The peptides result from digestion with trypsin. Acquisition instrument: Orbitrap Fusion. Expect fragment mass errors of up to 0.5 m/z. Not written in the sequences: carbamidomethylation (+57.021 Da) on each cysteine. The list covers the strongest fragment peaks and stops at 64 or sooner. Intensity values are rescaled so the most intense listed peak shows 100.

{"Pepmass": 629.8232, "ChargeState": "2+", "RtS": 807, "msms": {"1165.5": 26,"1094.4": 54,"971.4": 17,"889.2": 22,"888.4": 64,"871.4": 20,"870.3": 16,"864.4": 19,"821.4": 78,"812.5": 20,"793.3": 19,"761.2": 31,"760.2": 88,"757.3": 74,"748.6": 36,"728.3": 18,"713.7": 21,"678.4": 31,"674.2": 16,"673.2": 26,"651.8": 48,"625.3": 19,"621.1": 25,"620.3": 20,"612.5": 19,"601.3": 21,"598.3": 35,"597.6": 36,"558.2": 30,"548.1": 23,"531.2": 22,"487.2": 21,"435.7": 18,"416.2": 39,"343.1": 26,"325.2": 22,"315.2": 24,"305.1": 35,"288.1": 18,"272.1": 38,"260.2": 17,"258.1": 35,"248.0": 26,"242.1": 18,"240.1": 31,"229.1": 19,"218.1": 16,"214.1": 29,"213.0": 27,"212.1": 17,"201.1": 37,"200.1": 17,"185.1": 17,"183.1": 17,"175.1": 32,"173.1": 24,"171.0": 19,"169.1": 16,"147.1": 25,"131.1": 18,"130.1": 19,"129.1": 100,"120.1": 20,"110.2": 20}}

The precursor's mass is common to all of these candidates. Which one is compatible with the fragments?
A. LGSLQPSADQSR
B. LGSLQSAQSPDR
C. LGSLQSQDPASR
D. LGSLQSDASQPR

Option D. The number of matched b and y ions is 5 for A, 6 for B, 6 for C and 9 for D.

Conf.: very strong, 99%
Peak identities: 760.2: y7, 888.4: y8, 272.1: y2, 258.1: b3, 175.1: y1, 761.2: y7 isotope, 240.1: b3-H2O, 558.2: y5, 673.2: y6, 343.1: a4, 889.2: y8 isotope, 487.2: y4, 871.4: y8-NH3, 171.0: b2, 870.3: y8-H2O